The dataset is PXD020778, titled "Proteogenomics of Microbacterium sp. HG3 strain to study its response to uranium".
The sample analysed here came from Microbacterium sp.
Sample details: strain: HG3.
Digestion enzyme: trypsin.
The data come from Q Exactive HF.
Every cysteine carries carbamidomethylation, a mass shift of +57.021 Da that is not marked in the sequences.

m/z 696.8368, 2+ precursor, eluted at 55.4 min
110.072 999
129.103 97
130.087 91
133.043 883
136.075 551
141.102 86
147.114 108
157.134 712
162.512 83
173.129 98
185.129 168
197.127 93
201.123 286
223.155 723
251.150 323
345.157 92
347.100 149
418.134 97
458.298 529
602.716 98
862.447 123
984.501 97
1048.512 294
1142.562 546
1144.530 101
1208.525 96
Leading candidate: ALCGEAWM(ox)PTLK (0.90)
Mods: oxidation on M8 | Calculated monoisotopic mass: 1391.6577 Da | Precursor error: +0.9 ppm | Cleavages seen: 5 of 11 | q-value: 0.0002
Explained peaks:
110.072 999 unassigned
129.103 97 y1-H2O+
130.087 91 y1-NH3+
133.043 883 imm C(cam)
136.075 551 unassigned
141.102 86 unassigned
147.114 108 y1+
157.134 712 a2+
162.512 83 unassigned
173.129 98 unassigned
185.129 168 b2+
197.127 93 unassigned
201.123 286 unassigned
223.155 723 unassigned
251.150 323 unassigned
345.157 92 b3+
347.100 149 internal-CGE
418.134 97 unassigned
458.298 529 y4+
602.716 98 unassigned
862.447 123 y7+
984.501 97 unassigned
1048.512 294 y9+
1142.562 546 unassigned
1144.530 101 unassigned
1208.525 96 y10+